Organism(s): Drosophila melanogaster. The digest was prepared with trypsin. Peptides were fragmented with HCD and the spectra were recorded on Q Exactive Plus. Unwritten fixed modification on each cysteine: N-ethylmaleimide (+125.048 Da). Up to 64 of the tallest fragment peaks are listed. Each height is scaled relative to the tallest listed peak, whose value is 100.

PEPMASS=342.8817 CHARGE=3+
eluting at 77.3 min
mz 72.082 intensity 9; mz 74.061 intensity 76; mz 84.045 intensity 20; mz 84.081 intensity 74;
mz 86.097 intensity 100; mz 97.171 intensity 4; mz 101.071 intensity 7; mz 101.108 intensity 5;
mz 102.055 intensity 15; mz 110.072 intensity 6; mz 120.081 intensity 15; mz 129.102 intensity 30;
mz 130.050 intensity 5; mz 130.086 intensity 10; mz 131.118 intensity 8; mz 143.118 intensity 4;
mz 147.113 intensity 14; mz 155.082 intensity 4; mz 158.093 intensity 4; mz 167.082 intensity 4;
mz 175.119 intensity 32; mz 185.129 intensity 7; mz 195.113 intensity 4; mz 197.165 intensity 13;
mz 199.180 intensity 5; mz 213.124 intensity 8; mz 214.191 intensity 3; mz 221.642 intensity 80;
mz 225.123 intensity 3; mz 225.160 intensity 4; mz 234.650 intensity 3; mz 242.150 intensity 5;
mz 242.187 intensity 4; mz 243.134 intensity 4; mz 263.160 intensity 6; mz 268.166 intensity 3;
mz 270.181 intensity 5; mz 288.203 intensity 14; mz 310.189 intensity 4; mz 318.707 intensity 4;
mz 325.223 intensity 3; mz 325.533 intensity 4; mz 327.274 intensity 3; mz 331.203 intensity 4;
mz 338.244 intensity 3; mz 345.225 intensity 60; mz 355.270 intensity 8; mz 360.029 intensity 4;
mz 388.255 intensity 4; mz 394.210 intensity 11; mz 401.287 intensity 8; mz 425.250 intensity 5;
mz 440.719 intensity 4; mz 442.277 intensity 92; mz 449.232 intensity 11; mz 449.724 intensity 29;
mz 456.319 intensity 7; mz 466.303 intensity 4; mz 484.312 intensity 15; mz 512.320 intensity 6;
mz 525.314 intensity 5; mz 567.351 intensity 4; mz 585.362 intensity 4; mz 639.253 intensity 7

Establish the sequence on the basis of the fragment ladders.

From precursor m/z 342.8817 and charge 3+, the neutral mass comes to 1025.623 Da.

Start at 19.018 (water plus a proton) and follow the y series from the C-terminus:
y1 175.119: +156.101 = R
y2 288.203: +113.084 = L/I
y3 345.225: +57.022 = G
y4 442.277: +97.052 = P
The last y ion falls 584.35 short of MH+, which corresponds to a gap, left open

b ladder, starting at 1.007 for a proton, read from the N-terminus:
b2 242.187: +241.180 = a gap (could be K + L/I, in either order)
b3 355.270: +113.083 = L/I
b4 484.312: +129.042 = E
b5 585.362: +101.050 = T

Sequence with mass gaps: [241.180 Da]LETPGLR. I and L are not distinguished.

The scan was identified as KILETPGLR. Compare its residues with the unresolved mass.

241.180 = KI (calculated 241.179)
Its calculated mass is 1025.623 Da, and the precursor gives 1025.623.

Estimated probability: 0.99
Peaks accounted for:
74.06	Imm-T
84.05	Imm-E-H2O
84.08	Imm-K-NH3
86.10	Imm-L/I
101.11	a1
102.06	Imm-E
155.08	internal PG
158.09	y1-NH3
175.12	y1
214.19	a2
221.64	y4^2
225.12	internal LE-H2O
225.16	b2-NH3
242.19	b2
243.13	internal LE
263.16	y5-H2O^2
268.17	internal PGL
288.20	y2
327.27	a3
338.24	b3-NH3
345.23	y3
355.27	b3
425.25	y4-NH3
442.28	y4
456.32	a4
466.30	b4-H2O
484.31	b4
525.31	y5-H2O
567.35	b5-H2O
585.36	b5